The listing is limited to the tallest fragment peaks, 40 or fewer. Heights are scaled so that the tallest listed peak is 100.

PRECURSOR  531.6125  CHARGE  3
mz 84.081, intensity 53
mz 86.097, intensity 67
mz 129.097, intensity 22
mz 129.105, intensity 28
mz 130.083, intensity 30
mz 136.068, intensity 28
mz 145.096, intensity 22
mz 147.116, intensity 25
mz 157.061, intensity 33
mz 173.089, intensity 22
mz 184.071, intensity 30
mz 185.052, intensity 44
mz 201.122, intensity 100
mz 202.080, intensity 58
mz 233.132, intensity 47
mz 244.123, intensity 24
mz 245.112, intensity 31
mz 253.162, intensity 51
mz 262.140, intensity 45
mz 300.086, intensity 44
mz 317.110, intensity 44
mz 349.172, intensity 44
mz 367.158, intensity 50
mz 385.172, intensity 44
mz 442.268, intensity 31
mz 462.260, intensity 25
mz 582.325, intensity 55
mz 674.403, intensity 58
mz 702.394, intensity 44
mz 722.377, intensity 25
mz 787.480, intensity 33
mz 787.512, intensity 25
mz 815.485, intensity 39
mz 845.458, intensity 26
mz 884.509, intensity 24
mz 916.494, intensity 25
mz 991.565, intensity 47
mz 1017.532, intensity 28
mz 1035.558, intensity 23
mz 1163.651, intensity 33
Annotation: [(262.140, "y2+ +DK"), (349.172, "y3+ +S"), (462.260, "y4+ +L"), (722.377, "y6+ +PY"), (991.565, "y8+ +LR"), (1163.651, "y10+ +TA"), (582.325, "y10++"), (202.080, "b2+ +SN"), (317.110, "b3+ +D"), (245.112, "y2-NH3+"), (184.071, "b2-H2O+"), (185.052, "b2-NH3+"), (300.086, "b3-NH3+"), (84.081, "immonium K-NH3"), (86.097, "immonium L/I")]
Candidate: SNDITALRPYLSDK - secure
Modifications: none | Monoisotopic mass: 1591.8206 Da | Mass error: -3.1 ppm | Intensity explained: 42% | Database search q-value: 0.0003 | Protein: Uncharacterized lipoprotein YbjP (ybjP, P75818) | Residues whose order the peaks leave open: S1-N2, T5-A6, L7-R8, P9-Y10, D13-K14

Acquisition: The specimen is from Escherichia coli. The protein sample was treated with trypsin for digestion. Measurements were performed with TripleTOF 5600 as the instrument.